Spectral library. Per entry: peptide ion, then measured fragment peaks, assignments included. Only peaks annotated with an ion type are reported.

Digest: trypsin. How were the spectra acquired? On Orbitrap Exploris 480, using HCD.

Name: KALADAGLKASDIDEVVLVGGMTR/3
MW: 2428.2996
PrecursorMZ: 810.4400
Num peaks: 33
200.142 11 b(2)
213.162 6 internal VL
245.079 9 internal DE
313.226 8 b(3)
384.264 9 b(4)
464.233 19 y(4)
499.291 12 b(5)
521.254 91 y(5)
570.330 10 b(6)
571.320 24 b(12) 2+
620.323 87 y(6)
627.352 8 b(7)
627.866 9 b(13) 2+
628.362 11 b(13) 2+ isotope
685.368 23 b(14) 2+
685.875 29 b(14) 2+ isotope
693.355 8 y(13)-H2O 2+
733.405 95 y(7)
740.437 26 b(8)
749.900 27 b(15) 2+
790.926 11 b(16)-NH3 2+
799.429 45 b(16) 2+
799.933 70 b(16) 2+ isotope
832.475 100 y(8)
848.960 22 b(17) 2+
849.465 42 b(17) 2+ isotope
905.515 9 b(18) 2+
931.535 21 y(9)
1060.588 23 y(10)
1141.630 7 b(12)
1142.622 7 y(23)-NH3 2+
1175.611 23 y(11)
1288.708 7 y(12)
Estimated probability: 90%

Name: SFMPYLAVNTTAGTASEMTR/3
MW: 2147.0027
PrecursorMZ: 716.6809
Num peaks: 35
104.053 48 M immonium
120.082 33 F immonium
136.077 24 Y immonium
171.114 12 internal AV
175.120 15 y(1)
207.114 88 a(2)
214.121 8 internal VN
230.116 8 internal TAG
233.129 29 internal PY-CO
235.109 100 b(2)
261.126 32 internal PY
366.149 12 b(3)
374.209 25 internal PYL
392.167 7 internal MPY
407.212 14 y(3)
417.695 8 y(8)-H2O 2+
445.247 25 internal PYLA
453.210 7 y(9)-H2O 2+
536.252 17 y(4)
544.320 22 internal PYLAV
623.284 44 y(5)
694.317 41 y(6)
795.369 24 y(7)
852.396 83 y(8)
883.427 7 y(17)-NH3 2+
905.420 16 y(9)-H2O
909.458 7 b(8)
923.436 57 y(9)
1006.469 8 b(9)-NH3
1007.462 10 y(10)-NH3
1024.473 29 y(10)
1125.538 12 y(11)
1221.548 10 y(12)-H2O
1222.553 16 y(12)-NH3
1239.568 23 y(12)
Estimated probability: 99%

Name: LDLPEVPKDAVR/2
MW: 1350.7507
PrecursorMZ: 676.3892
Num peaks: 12
175.120 17 y(1)
201.124 9 a(2)
229.119 20 b(2)
326.173 18 internal DLP
345.227 18 y(3)
505.788 100 y(9) 2+
562.331 40 y(10) 2+
667.370 16 b(6)
685.404 82 y(6)
784.470 18 y(7)
913.516 16 y(8)
1010.572 75 y(9)
Estimated probability: 99%